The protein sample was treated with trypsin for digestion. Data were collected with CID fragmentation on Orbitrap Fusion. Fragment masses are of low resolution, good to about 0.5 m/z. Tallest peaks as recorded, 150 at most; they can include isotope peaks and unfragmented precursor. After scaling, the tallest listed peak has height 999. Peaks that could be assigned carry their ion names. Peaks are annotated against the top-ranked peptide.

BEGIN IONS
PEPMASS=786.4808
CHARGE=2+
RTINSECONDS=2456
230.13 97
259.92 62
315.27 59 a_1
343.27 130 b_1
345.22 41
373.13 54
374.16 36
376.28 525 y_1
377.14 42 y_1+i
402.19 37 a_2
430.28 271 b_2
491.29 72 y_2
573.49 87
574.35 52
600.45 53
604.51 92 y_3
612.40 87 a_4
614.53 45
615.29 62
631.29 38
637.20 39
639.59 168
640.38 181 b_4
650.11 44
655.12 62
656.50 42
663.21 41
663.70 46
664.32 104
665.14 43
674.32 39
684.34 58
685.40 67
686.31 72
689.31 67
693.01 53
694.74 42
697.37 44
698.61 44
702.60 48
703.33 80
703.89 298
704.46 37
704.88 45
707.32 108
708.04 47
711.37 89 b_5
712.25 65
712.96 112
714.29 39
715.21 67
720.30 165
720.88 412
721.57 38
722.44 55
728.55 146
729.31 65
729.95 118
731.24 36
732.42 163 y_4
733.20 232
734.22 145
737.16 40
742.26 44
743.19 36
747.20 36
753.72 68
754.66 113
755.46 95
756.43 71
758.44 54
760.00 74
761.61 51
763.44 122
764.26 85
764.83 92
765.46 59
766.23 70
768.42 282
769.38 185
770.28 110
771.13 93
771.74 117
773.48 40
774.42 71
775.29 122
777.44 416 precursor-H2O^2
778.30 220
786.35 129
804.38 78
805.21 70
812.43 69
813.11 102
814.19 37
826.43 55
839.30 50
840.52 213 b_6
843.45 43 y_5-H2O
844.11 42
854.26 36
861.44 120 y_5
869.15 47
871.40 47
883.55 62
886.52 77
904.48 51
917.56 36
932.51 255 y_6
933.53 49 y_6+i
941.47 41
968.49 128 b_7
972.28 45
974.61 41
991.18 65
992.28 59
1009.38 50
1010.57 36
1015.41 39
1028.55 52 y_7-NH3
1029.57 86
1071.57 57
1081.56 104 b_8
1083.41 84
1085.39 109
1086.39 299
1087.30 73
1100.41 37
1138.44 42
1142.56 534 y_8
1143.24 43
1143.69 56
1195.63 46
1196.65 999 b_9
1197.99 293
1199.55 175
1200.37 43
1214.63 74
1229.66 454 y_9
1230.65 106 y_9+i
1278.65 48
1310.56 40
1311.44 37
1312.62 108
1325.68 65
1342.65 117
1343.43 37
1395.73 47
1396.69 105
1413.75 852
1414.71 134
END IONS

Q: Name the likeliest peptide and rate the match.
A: [TMT6plex]-LSPIAEQLDK[TMT6plex]
Confidence in the match: secure, 99%
Other candidates: none

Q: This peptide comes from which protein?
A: Cytosol aminopeptidase (pepA, P68768), residues 28 to 37.

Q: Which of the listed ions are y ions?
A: y1, y2, y3, y4, y5, y6, y8 and y9.

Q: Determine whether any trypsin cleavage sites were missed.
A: No site was missed.

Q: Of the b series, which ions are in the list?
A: b1, b2, b4, b5, b6, b7, b8 and b9.